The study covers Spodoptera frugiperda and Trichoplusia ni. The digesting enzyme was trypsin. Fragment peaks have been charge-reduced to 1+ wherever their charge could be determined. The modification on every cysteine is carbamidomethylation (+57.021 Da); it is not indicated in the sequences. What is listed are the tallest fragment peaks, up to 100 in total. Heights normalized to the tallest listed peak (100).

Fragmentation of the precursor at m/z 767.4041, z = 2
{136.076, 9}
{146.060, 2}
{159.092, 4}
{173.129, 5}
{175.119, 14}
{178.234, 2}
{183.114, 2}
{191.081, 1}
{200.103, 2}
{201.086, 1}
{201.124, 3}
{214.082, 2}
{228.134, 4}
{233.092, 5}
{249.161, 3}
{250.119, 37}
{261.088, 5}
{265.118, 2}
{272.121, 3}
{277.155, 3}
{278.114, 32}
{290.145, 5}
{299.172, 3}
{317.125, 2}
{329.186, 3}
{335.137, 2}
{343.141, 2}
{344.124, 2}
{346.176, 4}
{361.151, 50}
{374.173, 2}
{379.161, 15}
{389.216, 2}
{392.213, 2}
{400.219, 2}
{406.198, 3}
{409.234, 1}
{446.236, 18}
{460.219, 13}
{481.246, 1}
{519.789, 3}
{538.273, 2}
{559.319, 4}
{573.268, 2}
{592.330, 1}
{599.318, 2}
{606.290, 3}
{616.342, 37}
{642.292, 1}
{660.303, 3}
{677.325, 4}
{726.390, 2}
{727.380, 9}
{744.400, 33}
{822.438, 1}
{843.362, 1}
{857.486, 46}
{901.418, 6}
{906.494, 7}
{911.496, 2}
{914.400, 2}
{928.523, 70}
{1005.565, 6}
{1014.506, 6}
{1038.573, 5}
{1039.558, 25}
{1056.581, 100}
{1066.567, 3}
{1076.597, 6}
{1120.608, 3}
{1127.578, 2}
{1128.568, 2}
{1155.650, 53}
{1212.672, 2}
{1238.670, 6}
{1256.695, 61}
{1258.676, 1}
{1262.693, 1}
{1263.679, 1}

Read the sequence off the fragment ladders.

For the precursor at m/z 767.4041 in charge state 2+, the neutral mass is 1532.794 Da.

y ions in order from the C-terminus, measured from water plus a proton (19.018):
y1 175.119: +156.101 = R
y2 290.145: +115.026 = D
y3 389.216: +99.071 = V
y4 446.236: +57.020 = G
y5 559.319: +113.083 = L/I
y6 616.342: +57.023 = G
y7 744.400: +128.058 = Q
y8 857.486: +113.086 = L/I
y9 928.523: +71.037 = A
y10 1056.581: +128.058 = Q
y11 1155.650: +99.069 = V
y12 1256.695: +101.045 = T
Going from the last y ion to the whole peptide (MH+): 277.11 = a gap, perhaps N + Y

Beginning at a proton (1.007), read the b ions from the N-terminus:
b2 278.114: +277.107 = a gap, perhaps N + Y
b3 379.161: +101.047 = T
b5 606.290: +227.129 = a gap, perhaps A + R, or L/I + N, or Q + V
b6 677.325: +71.035 = A

Result: {277.107}TVQALQGLGVDR, incomplete where a mass is shown. Any L could be I.

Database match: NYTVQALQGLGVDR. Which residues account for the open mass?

NY weighs 277.106, for the gap of 277.107.
The whole peptide comes to 1532.795 Da, against 1532.794 measured.

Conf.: 0.99
Peak assignments: immonium Y = 136.076 | int(TV-CO) = 173.129 | y1 = 175.119 | int(TV-H2O) = 183.114 | int(QA) = 200.103 | int(TV) = 201.124 | int(VQ) = 228.134 | a2 = 250.119 | b2-NH3 = 261.088 | int(YT) = 265.118 | b2 = 278.114 | y2 = 290.145 | int(VQA) = 299.172 | b3-H2O = 361.151 | b3 = 379.161 | y3 = 389.216 | int(TVQA) = 400.219 | y4 = 446.236 | b4-H2O = 460.219 | y10-H2O^2+ = 519.789 | y5 = 559.319 | y6-NH3 = 599.318 | b5 = 606.290 | y6 = 616.342 | b6-NH3 = 660.303 | b6 = 677.325 | y7-H2O = 726.390 | y7-NH3 = 727.380 | y7 = 744.400 | y8 = 857.486 | y9-NH3 = 911.496 | y9 = 928.523 | y10-H2O = 1038.573 | y10-NH3 = 1039.558 | y10 = 1056.581 | b11-H2O = 1127.578 | b11-NH3 = 1128.568 | y11 = 1155.650 | y12 = 1256.695